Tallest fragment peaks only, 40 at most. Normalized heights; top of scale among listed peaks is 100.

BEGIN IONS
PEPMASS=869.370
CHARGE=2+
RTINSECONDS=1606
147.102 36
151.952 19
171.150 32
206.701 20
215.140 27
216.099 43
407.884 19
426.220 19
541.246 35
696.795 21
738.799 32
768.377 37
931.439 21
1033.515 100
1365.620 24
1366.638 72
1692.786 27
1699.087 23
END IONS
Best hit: VVM(ox)DGC(cam)EYNLDNHR
Probability: 90%
Modifications: oxidation on M3 and carbamidomethylation on C6 | Chemical formula: C70H108N22O26S2 | Calculated monoisotopic mass: 1736.7247 Da | Cleavages seen: 4 of 13 | Protein: Zona pellucida sperm-binding protein 2 (ZP2, P42099) | Location: 559-572 | Organism: Sus scrofa | Observed mass: 1736.725 Da | Cleavage: one end was not made by the enzyme | Stretches of unproven order: V1-E7, N9-L10, N12-R14
Matched peaks:
mz,ion
171.15,a2
426.22,y3
541.25,y4
768.38,y6
931.44,y7

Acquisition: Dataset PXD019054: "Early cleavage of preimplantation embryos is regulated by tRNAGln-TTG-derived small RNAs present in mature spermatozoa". Sample origin: Sus scrofa domesticus. Experimental condition: material: mature oocyte lysate; extract: RNA pull-down eluate. Protease used: trypsin. MS/MS acquired on Q Exactive HF.